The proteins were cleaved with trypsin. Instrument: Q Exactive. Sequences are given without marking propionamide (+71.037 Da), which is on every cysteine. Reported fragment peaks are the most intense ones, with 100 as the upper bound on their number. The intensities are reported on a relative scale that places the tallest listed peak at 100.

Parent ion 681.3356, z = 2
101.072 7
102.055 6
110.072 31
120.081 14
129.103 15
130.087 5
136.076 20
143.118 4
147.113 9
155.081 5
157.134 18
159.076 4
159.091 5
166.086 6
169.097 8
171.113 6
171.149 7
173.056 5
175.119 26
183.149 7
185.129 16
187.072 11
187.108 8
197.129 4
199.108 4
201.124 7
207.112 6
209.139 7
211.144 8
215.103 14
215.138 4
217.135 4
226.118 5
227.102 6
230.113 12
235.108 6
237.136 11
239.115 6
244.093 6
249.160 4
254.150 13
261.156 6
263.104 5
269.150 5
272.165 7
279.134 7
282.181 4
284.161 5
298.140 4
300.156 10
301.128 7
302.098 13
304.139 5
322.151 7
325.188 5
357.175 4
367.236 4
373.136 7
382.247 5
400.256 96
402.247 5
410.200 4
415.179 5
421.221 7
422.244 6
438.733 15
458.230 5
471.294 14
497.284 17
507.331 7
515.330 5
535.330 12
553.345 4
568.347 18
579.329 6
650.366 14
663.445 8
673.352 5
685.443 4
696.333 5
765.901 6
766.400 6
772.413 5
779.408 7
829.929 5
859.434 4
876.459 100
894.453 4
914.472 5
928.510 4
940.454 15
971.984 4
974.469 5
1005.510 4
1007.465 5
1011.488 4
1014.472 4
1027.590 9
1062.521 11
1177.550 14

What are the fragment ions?
876.459 -> y8+ | 175.119 -> y1+ | 157.134 -> a2+ | 185.129 -> b2+ | 438.733 -> y8++ | 650.366 -> y6+ | 1177.550 -> y11+ | 120.081 -> imm(F) | 302.098 -> int(DGE) | 1062.521 -> y10+ | 300.156 -> b3+ | 373.136 -> int(ADGE) | 779.408 -> y7+ | 102.055 -> imm(E) | 244.093 -> int(ADG) | 579.329 -> y5+ | 859.434 -> y8-NH3+ | 298.140 -> int(PEA) | 1005.510 -> y9+ | 357.175 -> b4+

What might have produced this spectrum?
LADGEPEASFAVR
P(correct): 90%
Other possibilities: none close

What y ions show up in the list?
y1, y5, y6, y7, y8, y9, y10 and y11.

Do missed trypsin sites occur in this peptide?
The peptide contains none.

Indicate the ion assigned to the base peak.
That peak, m/z 876.459, is y8+: the last 8 residues (PEASFAVR), charge 1+.

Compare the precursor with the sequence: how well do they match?
The m/z should be 681.3384 in theory, so the error is -4.1 ppm.